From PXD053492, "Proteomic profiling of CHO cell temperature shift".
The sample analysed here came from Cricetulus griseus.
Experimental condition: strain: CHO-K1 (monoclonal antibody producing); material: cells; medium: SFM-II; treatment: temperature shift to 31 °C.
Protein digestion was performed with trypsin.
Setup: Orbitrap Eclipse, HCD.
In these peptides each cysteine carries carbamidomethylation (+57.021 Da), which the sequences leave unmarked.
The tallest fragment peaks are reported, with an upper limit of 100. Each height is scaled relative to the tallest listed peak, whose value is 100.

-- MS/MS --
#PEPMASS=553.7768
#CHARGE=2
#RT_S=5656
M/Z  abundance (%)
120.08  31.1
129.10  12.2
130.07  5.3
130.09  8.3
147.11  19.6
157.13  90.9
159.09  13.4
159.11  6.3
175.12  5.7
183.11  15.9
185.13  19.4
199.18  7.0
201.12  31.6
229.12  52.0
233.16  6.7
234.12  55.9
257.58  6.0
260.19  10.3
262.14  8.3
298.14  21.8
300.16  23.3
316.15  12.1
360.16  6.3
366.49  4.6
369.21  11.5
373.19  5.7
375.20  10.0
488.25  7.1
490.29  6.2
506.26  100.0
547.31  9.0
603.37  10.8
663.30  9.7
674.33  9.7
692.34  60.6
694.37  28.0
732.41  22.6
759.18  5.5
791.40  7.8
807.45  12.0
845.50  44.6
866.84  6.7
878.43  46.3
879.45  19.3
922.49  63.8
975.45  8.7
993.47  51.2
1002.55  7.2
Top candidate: IDSVWPFDK, probability 99%
PTMs: none | Elemental formula: C53H75N11O15 | Mass error: -4.8 ppm | Intensity explained: 50% | Bond coverage: 7 of 8 | Order not shown by the fragments: P6-F7
Labelled peaks:
- imm F, 120.08
- y1-H2O, 129.10
- y1-NH3, 130.09
- y1, 147.11
- imm W, 159.09
- a2, 201.12
- b2, 229.12
- y2, 262.14
- b3-H2O, 298.14
- b3, 316.15
- int(PFD), 360.16
- int(SVW), 373.19
- y4-H2O, 488.25
- y4, 506.26
- y5-H2O, 674.33
- y5, 692.34
- y6, 791.40
- y7, 878.43
- y8-H2O, 975.45
- y8, 993.47
Probable second peptide in the scan: AIDLFTDAIK, charge 2, m/z 553.81; its peaks: b2 185.13, y2 260.19, b3 300.16, y5 547.31, y6 694.37, y8 922.49